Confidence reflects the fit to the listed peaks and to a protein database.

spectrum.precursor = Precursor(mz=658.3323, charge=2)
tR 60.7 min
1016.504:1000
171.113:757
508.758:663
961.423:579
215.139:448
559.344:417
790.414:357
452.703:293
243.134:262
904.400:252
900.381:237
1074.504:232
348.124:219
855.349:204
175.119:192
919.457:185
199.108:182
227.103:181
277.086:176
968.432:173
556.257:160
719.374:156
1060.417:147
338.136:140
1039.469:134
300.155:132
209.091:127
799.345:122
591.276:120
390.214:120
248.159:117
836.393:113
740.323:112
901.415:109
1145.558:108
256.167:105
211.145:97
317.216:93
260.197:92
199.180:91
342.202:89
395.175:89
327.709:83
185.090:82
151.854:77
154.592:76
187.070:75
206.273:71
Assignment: AVEPEAC[Carbamidomethyl]PTLTK - 99%
Mods: carbamidomethylation on C7; Monoisotopic mass: 1314.6490 Da; Error: +0.8 ppm; Bond coverage: 7 of 11; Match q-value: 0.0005; From protein: Tryptophan synthase beta chain 2 (trpB2, O67409); Residues: 292-303; Taxon: Aquifex aeolicus; Neutral mass: 1314.650 Da; Order taken from the database: A1-V2, P8-L10, T11-K12
Matched peaks: 248.16 -> y2+, 559.34 -> y5+, 719.37 -> y6+, 790.41 -> y7+, 919.46 -> y8+, 1016.50 -> y9+, 508.76 -> y9++, 1145.56 -> y10+, 171.11 -> b2+, 300.16 -> b3+

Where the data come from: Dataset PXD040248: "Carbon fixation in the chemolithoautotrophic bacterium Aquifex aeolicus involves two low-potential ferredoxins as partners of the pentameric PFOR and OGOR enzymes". The sample under study is from Aquifex aeolicus. Sample details: strain: VF5; material: cells; medium: SME mineral medium with thiosulfate under H2/CO2; time: late exponential phase; extract: total protein extract (5% SDS), S-Trap digestion. enzyme=trypsin. The instrument was Q Exactive, and the fragmentation method was HCD.